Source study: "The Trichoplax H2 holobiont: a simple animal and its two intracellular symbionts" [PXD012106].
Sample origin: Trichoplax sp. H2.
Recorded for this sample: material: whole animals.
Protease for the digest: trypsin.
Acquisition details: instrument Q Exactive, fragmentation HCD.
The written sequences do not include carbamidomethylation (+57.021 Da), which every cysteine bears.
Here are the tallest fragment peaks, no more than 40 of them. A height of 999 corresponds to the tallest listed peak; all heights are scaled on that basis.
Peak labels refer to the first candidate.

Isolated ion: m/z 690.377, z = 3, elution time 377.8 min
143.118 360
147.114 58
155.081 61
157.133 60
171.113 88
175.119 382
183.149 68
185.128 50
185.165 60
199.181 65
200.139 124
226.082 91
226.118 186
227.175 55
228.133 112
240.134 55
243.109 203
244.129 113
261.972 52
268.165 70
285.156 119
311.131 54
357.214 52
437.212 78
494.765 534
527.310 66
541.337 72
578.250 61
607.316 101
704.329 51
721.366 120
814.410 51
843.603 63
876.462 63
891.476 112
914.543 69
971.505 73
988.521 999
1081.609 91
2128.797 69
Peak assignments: 988.521 y9, 494.765 y9(2+), 175.119 y1, 143.118 a2, 243.109 int. NQ, 200.139 int. IN-28, 721.366 y6, 285.156 b3, 244.129 int. DK, 228.133 int. IN, 891.476 y8, 607.316 y5, 1081.609 b10, 171.113 b2, 437.212 y3, 971.505 y9-17, 268.165 int. LPG, 155.081 int. PG, 157.133 int. AL-28, 357.214 int. LDK, 704.329 y6-17, 185.128 int. AL
Rank 1: GINQQALDKLPGLNGLFDR (0.90)
Elemental formula: C91H149N27O28
Calculated mass: 2068.1065 Da
Intensity explained: 76%
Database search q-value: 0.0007
From protein: Uncharacterized protein (TRIADDRAFT_63905, B3RTI7)
Location: 168-186
Neutral mass: 2068.109 Da